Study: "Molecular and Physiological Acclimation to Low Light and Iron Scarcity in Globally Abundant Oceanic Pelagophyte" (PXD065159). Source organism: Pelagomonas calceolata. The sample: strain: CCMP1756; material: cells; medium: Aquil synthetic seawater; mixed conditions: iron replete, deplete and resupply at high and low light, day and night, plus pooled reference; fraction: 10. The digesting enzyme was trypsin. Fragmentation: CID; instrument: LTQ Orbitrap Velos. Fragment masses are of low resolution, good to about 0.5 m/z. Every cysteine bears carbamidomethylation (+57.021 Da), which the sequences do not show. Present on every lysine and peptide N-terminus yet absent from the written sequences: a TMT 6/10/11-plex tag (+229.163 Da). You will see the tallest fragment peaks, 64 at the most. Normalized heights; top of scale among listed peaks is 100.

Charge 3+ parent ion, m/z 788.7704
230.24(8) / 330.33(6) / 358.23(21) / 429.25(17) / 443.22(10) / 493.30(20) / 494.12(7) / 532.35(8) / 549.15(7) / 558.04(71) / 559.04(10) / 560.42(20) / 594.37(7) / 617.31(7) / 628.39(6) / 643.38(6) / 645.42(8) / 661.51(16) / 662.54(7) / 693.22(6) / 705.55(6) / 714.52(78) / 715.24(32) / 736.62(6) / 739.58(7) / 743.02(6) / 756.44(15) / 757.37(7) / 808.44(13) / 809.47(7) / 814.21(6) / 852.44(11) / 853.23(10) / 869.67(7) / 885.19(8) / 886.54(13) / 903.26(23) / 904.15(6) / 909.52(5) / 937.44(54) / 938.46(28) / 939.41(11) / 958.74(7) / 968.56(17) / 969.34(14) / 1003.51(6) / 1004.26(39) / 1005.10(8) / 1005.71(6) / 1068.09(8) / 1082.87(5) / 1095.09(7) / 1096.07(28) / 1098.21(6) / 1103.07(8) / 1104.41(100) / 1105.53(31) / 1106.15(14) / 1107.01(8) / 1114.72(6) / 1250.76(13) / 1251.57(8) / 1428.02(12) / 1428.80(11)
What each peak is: 532.35 -> y2+ +KR; 645.42 -> y3+ +I; 886.54 -> y5+ +LQ; 493.30 -> y6++ +V; 1114.72 -> y7+ +E; 558.04 -> y7++; 1428.02 -> y10+ +PTD; 714.52 -> y10++; 852.44 -> y12++ +FE; 903.26 -> y13++ +T; 968.56 -> y14++ +M; 1004.26 -> y15++ +A; 358.23 -> b1+ +Q; 429.25 -> b2+ +A; 560.42 -> b3+ +M; 661.51 -> b4+ +T; 808.44 -> b5+ +F; 937.44 -> b6+ +E; 1250.76 -> b9+ +PTD; 1096.07 -> b15++; 628.39 -> y3-NH3+; 756.44 -> y4-NH3+; 869.67 -> y5-NH3+; 705.55 -> y10-H2O++; 643.38 -> b4-H2O+; 330.33 -> a1+; 909.52 -> a6+; 662.54 -> b4+ isotope; 757.37 -> y4-NH3+ isotope; 809.47 -> b5+ isotope; 938.46 -> b6+ isotope; 1251.57 -> b9+ isotope
Suggested sequence: QAMTFEPTDEVLQIKR (near certain)
Formula: C99[13C]8H176N24[15N]2O31S; Theoretical neutral mass: 2363.2925 Da; Matched intensity: 60%; Cleavages seen: 12 of 15; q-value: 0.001; Protein: Ubiquitin-like domain-containing protein (PCAL00307_LOCUS1851, A0A7S3ZL74); Residues: 57-72; Neutral mass: 2363.289 Da